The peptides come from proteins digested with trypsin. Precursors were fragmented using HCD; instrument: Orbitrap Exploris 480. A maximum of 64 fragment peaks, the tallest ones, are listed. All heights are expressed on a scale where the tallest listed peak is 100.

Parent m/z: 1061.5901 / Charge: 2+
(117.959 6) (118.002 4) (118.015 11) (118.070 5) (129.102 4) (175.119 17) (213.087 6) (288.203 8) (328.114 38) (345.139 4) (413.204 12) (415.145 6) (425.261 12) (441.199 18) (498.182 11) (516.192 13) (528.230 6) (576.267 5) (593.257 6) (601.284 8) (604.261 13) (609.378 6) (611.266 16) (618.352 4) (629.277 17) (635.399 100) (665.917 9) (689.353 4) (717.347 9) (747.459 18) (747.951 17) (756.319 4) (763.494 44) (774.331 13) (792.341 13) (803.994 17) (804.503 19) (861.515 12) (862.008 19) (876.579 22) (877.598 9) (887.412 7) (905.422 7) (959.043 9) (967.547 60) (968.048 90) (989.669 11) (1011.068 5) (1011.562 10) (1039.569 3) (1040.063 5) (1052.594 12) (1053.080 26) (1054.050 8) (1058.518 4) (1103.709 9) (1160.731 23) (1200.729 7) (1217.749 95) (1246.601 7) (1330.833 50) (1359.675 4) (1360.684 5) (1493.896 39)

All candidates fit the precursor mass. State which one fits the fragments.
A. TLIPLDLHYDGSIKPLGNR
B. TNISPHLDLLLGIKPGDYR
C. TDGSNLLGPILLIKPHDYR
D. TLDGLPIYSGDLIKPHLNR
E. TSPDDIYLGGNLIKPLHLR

(E)
Counting the matched b and y ions gives 2 for A, 2 for B, 2 for C, 2 for D and 25 for E.

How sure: very strong
Ions assigned: 175.119 = y(1), 288.203 = y(2), 425.261 = y(3), 635.399 = y(5), 763.494 = y(6), 876.579 = y(7), 989.669 = y(8), 1103.709 = y(9), 1160.731 = y(10), 1217.749 = y(11), 609.378 = y(11)²⁺, 1330.833 = y(12), 665.917 = y(12)²⁺, 1493.896 = y(13), 747.459 = y(13)²⁺, 803.994 = y(14)²⁺, 861.515 = y(15)²⁺, 967.547 = y(17)²⁺, 1011.068 = y(18)²⁺, 516.192 = b(5), 629.277 = b(6), 792.341 = b(7), 905.422 = b(8), 1246.601 = b(12), 1359.675 = b(13), 1200.729 = y(11)-NH3, 959.043 = y(17)-NH3²⁺, 498.182 = b(5)-H2O, 611.266 = b(6)-H2O, 774.331 = b(7)-H2O, 887.412 = b(8)-H2O, 601.284 = a(6), 1052.594 = precursor-H2O²⁺, 1053.080 = precursor-NH3²⁺, 213.087 = int. PD, 328.114 = int. PDD, 415.145 = int. SPDD, 441.199 = int. PDDI, 604.261 = int. PDDIY, 717.347 = int. PDDIYL, 804.503 = y(14)²⁺ iso1, 968.048 = y(17)²⁺ iso1, 1011.562 = y(18)²⁺ iso1, 1360.684 = b(13) iso1